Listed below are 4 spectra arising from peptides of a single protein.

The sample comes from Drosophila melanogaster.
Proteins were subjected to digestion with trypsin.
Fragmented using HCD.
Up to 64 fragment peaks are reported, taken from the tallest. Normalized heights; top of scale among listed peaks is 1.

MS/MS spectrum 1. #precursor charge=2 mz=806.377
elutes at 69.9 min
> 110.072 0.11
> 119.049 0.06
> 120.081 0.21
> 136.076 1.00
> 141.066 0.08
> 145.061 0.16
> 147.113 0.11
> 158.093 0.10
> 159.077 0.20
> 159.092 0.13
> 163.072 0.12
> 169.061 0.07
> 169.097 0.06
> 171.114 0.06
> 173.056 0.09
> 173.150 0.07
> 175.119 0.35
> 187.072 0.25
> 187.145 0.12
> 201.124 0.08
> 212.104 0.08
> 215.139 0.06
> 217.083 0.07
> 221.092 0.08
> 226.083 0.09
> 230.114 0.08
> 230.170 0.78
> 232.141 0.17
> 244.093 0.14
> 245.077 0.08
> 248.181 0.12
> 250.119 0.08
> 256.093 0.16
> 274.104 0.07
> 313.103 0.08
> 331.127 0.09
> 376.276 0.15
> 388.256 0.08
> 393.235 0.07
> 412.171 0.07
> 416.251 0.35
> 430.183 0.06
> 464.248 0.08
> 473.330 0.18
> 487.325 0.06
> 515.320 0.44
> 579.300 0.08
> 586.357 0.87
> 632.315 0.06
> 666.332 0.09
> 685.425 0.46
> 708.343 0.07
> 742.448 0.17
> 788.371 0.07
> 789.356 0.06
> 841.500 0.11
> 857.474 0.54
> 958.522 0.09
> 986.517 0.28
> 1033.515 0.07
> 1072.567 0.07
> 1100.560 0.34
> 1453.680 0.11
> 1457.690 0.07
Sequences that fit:
1) (tmt)-WVAVGDENYGEGS	99%
Matched peaks:
| m/z | ion |
|---|---|
| 136.076 | imm Y |
| 145.061 | y(2)-H2O |
| 159.077 | int GE-CO |
| 159.092 | imm W |
| 163.072 | y(2) |
| 169.061 | int GE-H2O |
| 171.114 | int VA |
| 173.056 | int GD |
| 187.072 | int GE |
| 217.083 | int DE-CO |
| 221.092 | int YG |
| 226.083 | int EN-H2O |
| 230.170 | tag ion |
| 244.093 | int EN |
| 245.077 | int DE |
| 274.104 | y(3)-H2O |
| 331.127 | y(4)-H2O |
| 388.256 | a(1) |
| 416.251 | b(1) |
| 487.325 | a(2) |
| 515.320 | b(2) |
| 586.357 | b(3) |
| 685.425 | b(4) |
| 742.448 | b(5) |
| 857.474 | b(6) |
| 958.522 | a(7) |
| 986.517 | b(7) |
| 1072.567 | a(8) |
| 1100.560 | b(8) |

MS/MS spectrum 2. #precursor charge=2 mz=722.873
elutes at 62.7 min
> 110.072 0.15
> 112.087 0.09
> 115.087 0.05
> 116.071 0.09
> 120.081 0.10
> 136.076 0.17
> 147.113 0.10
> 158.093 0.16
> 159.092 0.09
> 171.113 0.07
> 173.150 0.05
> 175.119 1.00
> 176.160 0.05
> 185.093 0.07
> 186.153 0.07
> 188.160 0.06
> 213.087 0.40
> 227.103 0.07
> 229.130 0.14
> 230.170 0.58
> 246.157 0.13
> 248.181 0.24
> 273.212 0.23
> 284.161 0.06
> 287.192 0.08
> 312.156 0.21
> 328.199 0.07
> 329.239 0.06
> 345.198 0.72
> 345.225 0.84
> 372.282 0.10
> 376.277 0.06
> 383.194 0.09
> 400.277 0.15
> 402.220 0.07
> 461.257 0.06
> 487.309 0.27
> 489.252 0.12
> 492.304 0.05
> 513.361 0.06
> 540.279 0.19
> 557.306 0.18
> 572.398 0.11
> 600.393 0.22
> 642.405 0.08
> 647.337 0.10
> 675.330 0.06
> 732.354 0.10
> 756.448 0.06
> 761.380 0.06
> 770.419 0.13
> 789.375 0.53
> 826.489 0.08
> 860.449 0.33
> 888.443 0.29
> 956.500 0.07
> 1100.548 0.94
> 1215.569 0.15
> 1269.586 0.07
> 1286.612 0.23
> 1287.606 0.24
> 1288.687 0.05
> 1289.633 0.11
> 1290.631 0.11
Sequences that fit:
1) (tmt)-N(deam)GSWGGVPDVAR	99%
Matched peaks:
| m/z | ion |
|---|---|
| 112.087 | imm R-NH3 |
| 158.093 | y(1)-NH3 |
| 159.092 | imm W |
| 171.113 | int VA |
| 175.119 | y(1) |
| 185.093 | int PD-CO |
| 213.087 | int PD |
| 229.130 | y(2)-NH3 |
| 230.170 | tag ion |
| 246.157 | y(2) |
| 312.156 | int VPD |
| 328.199 | y(3)-NH3 |
| 345.198 | b(1) |
| 345.225 | y(3) |
| 383.194 | int PDVA |
| 402.220 | b(2) |
| 461.257 | a(3) |
| 489.252 | b(3) |
| 540.279 | y(5)-NH3 |
| 557.306 | y(5) |
| 647.337 | a(4) |
| 675.330 | b(4) |
| 732.354 | b(5) |
| 761.380 | a(6) |
| 770.419 | y(8) |
| 789.375 | b(6) |
| 860.449 | a(7) |
| 888.443 | b(7) |
| 956.500 | y(9) |
| 1100.548 | y(11) |

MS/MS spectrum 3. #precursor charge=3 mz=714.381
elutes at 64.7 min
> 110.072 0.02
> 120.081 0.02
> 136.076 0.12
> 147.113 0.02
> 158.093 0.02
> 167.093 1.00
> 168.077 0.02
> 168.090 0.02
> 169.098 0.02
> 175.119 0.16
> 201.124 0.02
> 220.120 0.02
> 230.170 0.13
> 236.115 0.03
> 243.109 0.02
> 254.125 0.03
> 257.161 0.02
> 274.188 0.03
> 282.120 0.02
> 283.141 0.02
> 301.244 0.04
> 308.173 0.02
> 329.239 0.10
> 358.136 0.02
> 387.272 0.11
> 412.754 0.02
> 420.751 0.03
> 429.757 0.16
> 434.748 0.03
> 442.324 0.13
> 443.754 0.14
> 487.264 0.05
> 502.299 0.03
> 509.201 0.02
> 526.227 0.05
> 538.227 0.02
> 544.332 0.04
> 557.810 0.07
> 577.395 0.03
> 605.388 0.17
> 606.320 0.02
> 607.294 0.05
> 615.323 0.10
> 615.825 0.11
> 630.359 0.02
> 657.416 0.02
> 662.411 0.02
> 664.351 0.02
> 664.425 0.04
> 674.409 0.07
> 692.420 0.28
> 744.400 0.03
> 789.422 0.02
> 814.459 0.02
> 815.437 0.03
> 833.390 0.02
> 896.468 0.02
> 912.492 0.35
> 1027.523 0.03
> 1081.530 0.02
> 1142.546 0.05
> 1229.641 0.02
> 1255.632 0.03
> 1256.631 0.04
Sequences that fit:
1) (tmt)-VLYSH(cam)LDDPANQDIVR	90%
Matched peaks:
| m/z | ion |
|---|---|
| 110.072 | imm H |
| 136.076 | imm Y |
| 158.093 | y(1)-NH3 |
| 169.098 | int PA |
| 175.119 | y(1) |
| 230.170 | tag ion |
| 243.109 | int NQ |
| 254.125 | int SH(cam)-CO |
| 257.161 | y(2)-NH3 |
| 274.188 | y(2) |
| 282.120 | int SH(cam) |
| 283.141 | int PAN |
| 301.244 | a(1) |
| 308.173 | int H(cam)L |
| 329.239 | b(1) |
| 358.136 | int NQD |
| 387.272 | y(3) |
| 434.748 | b(5)-H2O(2+) |
| 442.324 | b(2) |
| 443.754 | b(5)(2+) |
| 502.299 | y(4) |
| 526.227 | int PANQD |
| 538.227 | int H(cam)LDD |
| 557.810 | b(7)(2+) |
| 577.395 | a(3) |
| 605.388 | b(3) |
| 606.320 | b(8)-H2O(2+) |
| 615.323 | b(8)(2+) |
| 615.825 | b(8)(2+) M+1 |
| 630.359 | y(5) |
| 664.425 | a(4) |
| 674.409 | b(4)-H2O |
| 692.420 | b(4) |
| 744.400 | y(6) |
| 815.437 | y(7) |
| 912.492 | y(8) |
| 1027.523 | y(9) |
| 1142.546 | y(10) |
| 1229.641 | b(8) |
| 1255.632 | y(11) |
| 1256.631 | y(11) M+1 |

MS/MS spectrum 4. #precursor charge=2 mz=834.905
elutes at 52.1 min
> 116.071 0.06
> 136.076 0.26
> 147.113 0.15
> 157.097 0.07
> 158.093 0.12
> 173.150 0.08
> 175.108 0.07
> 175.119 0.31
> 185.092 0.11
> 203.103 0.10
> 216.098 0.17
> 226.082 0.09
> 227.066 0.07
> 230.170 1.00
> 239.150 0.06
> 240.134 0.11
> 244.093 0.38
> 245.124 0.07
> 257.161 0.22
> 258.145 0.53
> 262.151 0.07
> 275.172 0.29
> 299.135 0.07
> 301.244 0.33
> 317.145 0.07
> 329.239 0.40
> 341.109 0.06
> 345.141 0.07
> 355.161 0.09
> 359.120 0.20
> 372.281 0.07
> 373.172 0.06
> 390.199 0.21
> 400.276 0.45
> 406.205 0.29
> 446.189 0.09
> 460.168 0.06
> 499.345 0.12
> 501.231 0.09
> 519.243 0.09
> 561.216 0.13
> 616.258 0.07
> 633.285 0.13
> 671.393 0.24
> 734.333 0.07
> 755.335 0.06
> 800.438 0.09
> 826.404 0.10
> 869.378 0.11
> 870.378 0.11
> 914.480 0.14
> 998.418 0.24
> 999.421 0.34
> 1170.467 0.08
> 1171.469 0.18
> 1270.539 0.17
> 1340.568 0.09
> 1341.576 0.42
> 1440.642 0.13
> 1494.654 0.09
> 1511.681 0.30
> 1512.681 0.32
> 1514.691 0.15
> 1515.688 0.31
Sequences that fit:
1) (tmt)-VAVGDENYGEGSSR	99%
Matched peaks:
| m/z | ion |
|---|---|
| 136.076 | imm Y |
| 158.093 | y(1)-NH3 |
| 175.119 | y(1) |
| 226.082 | int GEG-H2O |
| 230.170 | tag ion |
| 244.093 | int GEG |
| 245.124 | y(2)-NH3 |
| 262.151 | y(2) |
| 301.244 | a(1) |
| 329.239 | b(1) |
| 341.109 | int DEN-H2O |
| 359.120 | int DEN |
| 372.281 | a(2) |
| 400.276 | b(2) |
| 406.205 | y(4) |
| 499.345 | b(3) |
| 671.393 | b(5) |
| 755.335 | y(7) |
| 800.438 | b(6) |
| 869.378 | y(8) |
| 870.378 | y(8) M+1 |
| 914.480 | b(7) |
| 998.418 | y(9) |
| 1170.467 | y(11) |
| 1340.568 | y(13) |

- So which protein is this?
  Aconitate hydratase, mitochondrial (mAcon1, Q9VIE8).

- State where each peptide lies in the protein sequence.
  VLYSHLDDPANQDIVR (76-91), NGSWGGVPDVAR (645-656), WVAVGDENYGEGS (665-677), VAVGDENYGEGSSR (666-679).

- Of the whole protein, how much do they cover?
  5% of the sequence (43 out of 787 residues).